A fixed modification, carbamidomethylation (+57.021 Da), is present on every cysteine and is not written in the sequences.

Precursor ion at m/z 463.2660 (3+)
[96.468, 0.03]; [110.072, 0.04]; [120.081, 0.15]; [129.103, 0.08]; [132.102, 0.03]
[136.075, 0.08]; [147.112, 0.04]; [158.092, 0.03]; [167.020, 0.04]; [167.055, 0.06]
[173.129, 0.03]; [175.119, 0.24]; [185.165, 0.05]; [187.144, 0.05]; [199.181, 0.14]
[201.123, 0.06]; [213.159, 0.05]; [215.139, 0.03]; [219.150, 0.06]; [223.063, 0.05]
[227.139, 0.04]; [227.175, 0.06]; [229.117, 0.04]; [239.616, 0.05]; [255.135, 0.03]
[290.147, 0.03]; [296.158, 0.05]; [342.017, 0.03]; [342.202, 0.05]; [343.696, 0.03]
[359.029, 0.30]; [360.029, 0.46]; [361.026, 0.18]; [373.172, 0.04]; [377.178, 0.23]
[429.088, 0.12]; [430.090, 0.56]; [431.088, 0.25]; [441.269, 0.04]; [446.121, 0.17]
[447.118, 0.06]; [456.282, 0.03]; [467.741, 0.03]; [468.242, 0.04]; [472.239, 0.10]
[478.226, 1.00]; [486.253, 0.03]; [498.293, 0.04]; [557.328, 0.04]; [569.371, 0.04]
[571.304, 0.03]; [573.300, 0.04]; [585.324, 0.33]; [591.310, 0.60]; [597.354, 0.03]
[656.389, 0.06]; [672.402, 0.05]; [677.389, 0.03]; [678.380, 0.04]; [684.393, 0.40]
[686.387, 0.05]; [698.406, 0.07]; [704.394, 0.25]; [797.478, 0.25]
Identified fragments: y1-NH3 158.092; y1 175.119; int. VL-CO 185.165; int. IT-CO 187.144; int. LI-CO 199.181; int. EV-CO 201.123; int. VL 213.159; int. IT 215.139; int. LI 227.175; int. EV 229.117; y4 2+ 239.616; y2 290.147; y5 2+ 296.158; int. EVL 342.202; y6-H2O 2+ 343.696; b3 373.172; y3 377.178; int. EVLV 441.269; b4 472.239; y4 478.226; a5 557.328; y5-H2O 573.300; b5 585.324; y5 591.310; b6 684.393; y6-H2O 686.387; y6 704.394; b7 797.478
Hits:
  DKEVLVLITSDR	very high
Mods: none | Chemical formula: C60H106N16O21 | Monoisotopic mass: 1386.7718 Da | Precursor mass error: +3.1 ppm | Matched intensity: 56% | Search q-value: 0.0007 | Precursor neutral mass: 1386.776 Da

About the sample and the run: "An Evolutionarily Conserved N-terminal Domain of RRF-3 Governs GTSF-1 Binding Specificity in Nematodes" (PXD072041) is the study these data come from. Species in the dataset: Caenorhabditis briggsae and Pristionchus pacificus. The enzyme used for digestion was trypsin. Recorded with HCD fragmentation (instrument: Q Exactive Plus).